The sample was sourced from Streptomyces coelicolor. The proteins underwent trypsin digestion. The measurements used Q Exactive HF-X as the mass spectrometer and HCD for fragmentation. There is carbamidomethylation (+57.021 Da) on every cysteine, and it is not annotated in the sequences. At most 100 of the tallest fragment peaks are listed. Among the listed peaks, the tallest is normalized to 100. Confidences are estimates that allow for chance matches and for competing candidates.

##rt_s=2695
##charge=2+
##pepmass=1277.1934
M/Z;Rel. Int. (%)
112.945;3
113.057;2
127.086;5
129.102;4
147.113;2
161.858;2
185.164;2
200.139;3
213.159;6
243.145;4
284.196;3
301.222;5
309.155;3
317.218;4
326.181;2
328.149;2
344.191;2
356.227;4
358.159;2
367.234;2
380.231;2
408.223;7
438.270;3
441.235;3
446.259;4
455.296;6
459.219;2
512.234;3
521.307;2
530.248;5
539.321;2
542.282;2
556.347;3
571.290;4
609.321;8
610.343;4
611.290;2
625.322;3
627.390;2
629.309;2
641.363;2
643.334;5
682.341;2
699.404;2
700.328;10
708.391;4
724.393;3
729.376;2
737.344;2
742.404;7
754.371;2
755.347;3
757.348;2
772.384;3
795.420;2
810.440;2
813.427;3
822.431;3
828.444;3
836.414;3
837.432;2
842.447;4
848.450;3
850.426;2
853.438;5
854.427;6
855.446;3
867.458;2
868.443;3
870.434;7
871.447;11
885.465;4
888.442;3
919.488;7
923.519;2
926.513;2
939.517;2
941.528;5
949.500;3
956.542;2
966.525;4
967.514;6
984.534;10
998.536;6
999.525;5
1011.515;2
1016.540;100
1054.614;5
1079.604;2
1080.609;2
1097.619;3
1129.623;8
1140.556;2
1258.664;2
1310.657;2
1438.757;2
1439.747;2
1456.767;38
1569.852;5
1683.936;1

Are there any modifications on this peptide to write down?
Yes, this peptide carries carbamylation on K4.

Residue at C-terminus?
Lysine, i.e. K.

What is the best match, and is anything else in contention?
- VLAK[+43.0058]TADELLPTEIPPNVYEGLK: 0.90

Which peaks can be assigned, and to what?
1016.54: y(9), 1456.77: y(13), 871.45: b(8), 984.53: b(9), 700.33: internal PPNVYE, 609.32: y(5), 1129.62: y(10), 919.49: y(8), 408.22: internal PPNV, 742.40: b(7), 967.51: b(9)-NH3, 854.43: b(8)-NH3, 455.30: b(4), 213.16: b(2), 998.54: y(9)-H2O, 1569.85: y(14), 999.53: y(18)++, 853.44: b(8)-H2O, 571.29: internal PPNVY, 317.22: y(3), 966.53: b(9)-H2O, 356.23: internal LAK[+43.0058], 446.26: y(4), 129.10: y(1)-H2O, 708.39: y(6), 243.15: internal AK[+43.0058], 284.20: b(3), 438.27: b(4)-NH3, 1097.62: b(10), 309.16: internal PPN, 724.39: b(7)-H2O, 822.43: y(7), 556.35: b(5), 441.24: internal LPTE, 344.19: internal AK[+43.0058]T, 1080.61: b(10)-H2O iso1, 326.18: internal AK[+43.0058]T-H2O, 539.32: b(5)-NH3, 1439.75: y(13)-NH3, 185.16: a(2), 956.54: a(9), 1079.60: b(10)-H2O, 1438.76: y(13)-H2O, 328.15: internal PTE, 358.16: internal DEL, 459.22: internal K[+43.0058]TAD, 1258.66: y(11), 147.11: y(1)

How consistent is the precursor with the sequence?
The computed m/z is 1277.1942; the error is therefore -0.6 ppm.

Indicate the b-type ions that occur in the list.
b2, b3, b4, b5, b7, b8, b9 and b10.